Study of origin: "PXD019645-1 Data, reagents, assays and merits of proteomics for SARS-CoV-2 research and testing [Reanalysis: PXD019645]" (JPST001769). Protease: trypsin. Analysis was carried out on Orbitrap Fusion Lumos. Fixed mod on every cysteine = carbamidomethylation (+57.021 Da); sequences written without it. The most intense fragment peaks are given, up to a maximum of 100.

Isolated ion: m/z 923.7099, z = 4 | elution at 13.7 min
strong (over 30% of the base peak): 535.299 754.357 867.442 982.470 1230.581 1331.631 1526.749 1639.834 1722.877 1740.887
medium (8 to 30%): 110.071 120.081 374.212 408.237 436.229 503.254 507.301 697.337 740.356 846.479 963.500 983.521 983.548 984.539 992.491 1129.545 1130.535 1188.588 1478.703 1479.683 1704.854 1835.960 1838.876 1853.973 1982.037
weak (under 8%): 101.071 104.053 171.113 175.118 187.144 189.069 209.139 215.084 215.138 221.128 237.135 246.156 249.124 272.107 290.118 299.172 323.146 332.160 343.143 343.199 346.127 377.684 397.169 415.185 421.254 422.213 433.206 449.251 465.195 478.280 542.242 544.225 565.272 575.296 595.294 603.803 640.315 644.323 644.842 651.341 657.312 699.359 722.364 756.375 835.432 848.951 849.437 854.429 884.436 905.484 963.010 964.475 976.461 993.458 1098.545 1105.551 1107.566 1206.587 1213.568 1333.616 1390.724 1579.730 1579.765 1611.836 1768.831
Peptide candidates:
1. LGQHVPTLHPTSEELTIAGMTFTTFDLGGHEQAR [very high, 99%]
PTMs: none
Formula: C162H251N45O52S
Calculated mass: 3690.8100 Da
Backbone bonds with an ion: 27 of 33
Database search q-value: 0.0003
Measured neutral mass: 3690.810 Da
Order not fixed by the main ion series: L1-G2, P6-L8, P10-E13
Fragment matches: {"101.071": "Imm-Q", "104.053": "Imm-M", "110.071": "Imm-H", "120.081": "Imm-F", "171.113": "b2", "175.118": "y1", "187.144": "internal TL-CO", "189.069": "internal GM", "209.139": "internal HV-CO", "215.138": "internal TL", "221.128": "internal TF-CO", "237.135": "internal HV", "246.156": "y2", "249.124": "internal TF", "272.107": "internal GMT-H2O", "290.118": "internal GMT", "299.172": "b3", "323.146": "internal GQH", "343.199": "internal TIAG", "374.212": "y3", "377.684": "y7^2+", "408.237": "a4", "422.213": "internal GQHV", "433.206": "internal FDLG", "436.229": "b4", "449.251": "internal PTLH", "465.195": "internal TTFD", "503.254": "y4", "507.301": "a5", "535.299": "b5", "544.225": "internal PTSEE", "565.272": "y10^2+", "640.315": "y5", "657.312": "y12-H2O^2+", "697.337": "y6", "699.359": "b13^2+", "754.357": "y7", "846.479": "b8", "849.437": "y8-H2O", "867.442": "y8", "963.010": "b18^2+", "976.461": "y18^2+", "982.470": "y9", "983.548": "b9", "1098.545": "b21-H2O^2+", "1107.566": "b21^2+", "1129.545": "y10", "1213.568": "y11-NH3", "1230.581": "y11", "1331.631": "y12", "1478.703": "y13", "1526.749": "b14", "1579.765": "y14", "1611.836": "a15", "1639.834": "b15", "1722.877": "b16-H2O", "1740.887": "b16", "1835.960": "b17-H2O", "1853.973": "b17", "1982.037": "b19"}